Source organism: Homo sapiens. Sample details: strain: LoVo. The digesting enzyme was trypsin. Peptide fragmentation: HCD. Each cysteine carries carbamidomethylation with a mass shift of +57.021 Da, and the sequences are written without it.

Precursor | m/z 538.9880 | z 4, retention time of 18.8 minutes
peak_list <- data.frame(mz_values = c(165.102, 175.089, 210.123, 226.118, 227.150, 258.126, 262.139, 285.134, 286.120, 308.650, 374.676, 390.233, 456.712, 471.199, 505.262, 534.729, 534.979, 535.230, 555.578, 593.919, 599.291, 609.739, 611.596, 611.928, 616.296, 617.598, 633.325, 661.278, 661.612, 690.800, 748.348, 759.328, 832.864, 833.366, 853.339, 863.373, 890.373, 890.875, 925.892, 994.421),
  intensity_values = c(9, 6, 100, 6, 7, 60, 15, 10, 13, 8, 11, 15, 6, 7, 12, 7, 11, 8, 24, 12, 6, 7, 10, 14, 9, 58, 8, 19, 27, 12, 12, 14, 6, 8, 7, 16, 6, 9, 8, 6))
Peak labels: 262.139 y2, 285.134 b2-H2O, 286.120 b2-NH3, 308.650 y5-NH3^2+, 374.676 y6^2+, 390.233 y3, 471.199 b4-H2O, 505.262 y4, 534.729 precursor-NH3^4+, 534.979 precursor-NH3^4+ 13C, 535.230 precursor-NH3^4+ 13C2, 555.578 y13^3+, 593.919 y14^3+, 616.296 y5-NH3, 617.598 y15^3+, 661.278 y16^3+, 661.612 y16^3+ 13C, 690.800 y11^2+, 748.348 y6, 759.328 y12^2+, 832.864 y13^2+, 833.366 y13^2+ 13C, 863.373 y7, 890.373 y14^2+, 890.875 y14^2+ 13C, 925.892 y15^2+, 994.421 y8
Match: [Carbamyl]-KMADFHKEEMDDQDKDK
Posterior probability: 99%
Elemental formula: C88H137N25O34S2; Theoretical neutral mass: 2151.9201 Da; Mass error: +1.3 ppm; Explained intensity: 60%; Protein match: Thyroid hormone receptor-associated protein 3 (THRAP3, Q9Y2W1); Position in protein: 421-437; Protein's organism: Homo sapiens; Measured neutral mass: 2151.923 Da; Order not fixed by the main ion series: K7-E9, D12-Q13, D16-K17